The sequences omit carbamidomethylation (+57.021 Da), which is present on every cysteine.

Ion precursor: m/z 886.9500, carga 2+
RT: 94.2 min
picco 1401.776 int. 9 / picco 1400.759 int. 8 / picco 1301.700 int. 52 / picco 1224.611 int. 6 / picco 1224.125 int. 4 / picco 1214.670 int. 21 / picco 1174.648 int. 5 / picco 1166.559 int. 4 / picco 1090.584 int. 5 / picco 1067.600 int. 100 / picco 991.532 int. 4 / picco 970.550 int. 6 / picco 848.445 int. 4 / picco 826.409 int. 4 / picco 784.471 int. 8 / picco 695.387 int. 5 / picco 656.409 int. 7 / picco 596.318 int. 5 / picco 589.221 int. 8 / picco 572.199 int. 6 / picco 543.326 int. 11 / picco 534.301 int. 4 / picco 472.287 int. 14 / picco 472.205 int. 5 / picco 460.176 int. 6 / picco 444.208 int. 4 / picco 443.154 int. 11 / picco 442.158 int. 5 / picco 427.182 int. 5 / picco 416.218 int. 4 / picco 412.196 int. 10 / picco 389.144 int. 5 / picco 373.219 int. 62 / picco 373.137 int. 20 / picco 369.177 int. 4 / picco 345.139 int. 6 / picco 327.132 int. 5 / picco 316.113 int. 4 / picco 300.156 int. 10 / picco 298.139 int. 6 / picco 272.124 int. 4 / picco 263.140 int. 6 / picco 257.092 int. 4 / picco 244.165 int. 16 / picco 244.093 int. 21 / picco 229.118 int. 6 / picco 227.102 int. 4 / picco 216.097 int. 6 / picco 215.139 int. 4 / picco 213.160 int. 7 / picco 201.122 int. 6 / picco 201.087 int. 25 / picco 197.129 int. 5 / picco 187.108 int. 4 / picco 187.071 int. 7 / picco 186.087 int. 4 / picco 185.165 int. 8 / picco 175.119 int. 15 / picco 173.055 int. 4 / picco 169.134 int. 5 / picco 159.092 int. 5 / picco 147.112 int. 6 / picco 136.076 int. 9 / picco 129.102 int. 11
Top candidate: GDAEVSFPWQLAVPTR
Reliability: 99%
PTMs: none
Precursor error: -2.2 ppm
Intensity explained: 71%
Bond coverage: 13 of 15
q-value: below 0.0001
Protein's organism: Myxococcus xanthus
Observed mass: 1771.885 Da
Order not shown by the fragments: G1-D2, P14-T15
What each peak is:
picco 1401.776 int. 9 <?> / picco 1400.759 int. 8 <y12> / picco 1301.700 int. 52 <y11> / picco 1224.611 int. 6 <?> / picco 1224.125 int. 4 <?> / picco 1214.670 int. 21 <y10> / picco 1174.648 int. 5 <?> / picco 1166.559 int. 4 <?> / picco 1090.584 int. 5 <?> / picco 1067.600 int. 100 <y9> / picco 991.532 int. 4 <?> / picco 970.550 int. 6 <y8> / picco 848.445 int. 4 <?> / picco 826.409 int. 4 <?> / picco 784.471 int. 8 <y7> / picco 695.387 int. 5 <int. PWQLAV> / picco 656.409 int. 7 <y6> / picco 596.318 int. 5 <int. PWQLA> / picco 589.221 int. 8 <?> / picco 572.199 int. 6 <?> / picco 543.326 int. 11 <y5> / picco 534.301 int. 4 <y9^2+> / picco 472.287 int. 14 <y4> / picco 472.205 int. 5 <b5> / picco 460.176 int. 6 <?> / picco 444.208 int. 4 <a5> / picco 443.154 int. 11 <?> / picco 442.158 int. 5 <?> / picco 427.182 int. 5 <?> / picco 416.218 int. 4 <?> / picco 412.196 int. 10 <int. PWQ> / picco 389.144 int. 5 <?> / picco 373.219 int. 62 <y3> / picco 373.137 int. 20 <b4> / picco 369.177 int. 4 <?> / picco 345.139 int. 6 <a4> / picco 327.132 int. 5 <?> / picco 316.113 int. 4 <int. DAE> / picco 300.156 int. 10 <int. AEV> / picco 298.139 int. 6 <?> / picco 272.124 int. 4 <?> / picco 263.140 int. 6 <?> / picco 257.092 int. 4 <?> / picco 244.165 int. 16 <?> / picco 244.093 int. 21 <b3> / picco 229.118 int. 6 <int. EV> / picco 227.102 int. 4 <?> / picco 216.097 int. 6 <a3> / picco 215.139 int. 4 <?> / picco 213.160 int. 7 <?> / picco 201.122 int. 6 <int. EV-28> / picco 201.087 int. 25 <int. AE> / picco 197.129 int. 5 <int. VP> / picco 187.108 int. 4 <int. VS> / picco 187.071 int. 7 <int. DA> / picco 186.087 int. 4 <?> / picco 185.165 int. 8 <?> / picco 175.119 int. 15 <y1> / picco 173.055 int. 4 <b2> / picco 169.134 int. 5 <int. VP-28> / picco 159.092 int. 5 <immonium W> / picco 147.112 int. 6 <?> / picco 136.076 int. 9 <?> / picco 129.102 int. 11 <?>

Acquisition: Species of origin: Myxococcus xanthus DK 1622. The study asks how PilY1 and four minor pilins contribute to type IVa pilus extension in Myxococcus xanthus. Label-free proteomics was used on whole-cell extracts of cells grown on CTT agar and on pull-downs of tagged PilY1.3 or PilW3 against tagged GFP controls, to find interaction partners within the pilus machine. Sample details: strain: DK1622 derivative. Proteins were proteolysed with trypsin. The peptides were measured on Q Exactive.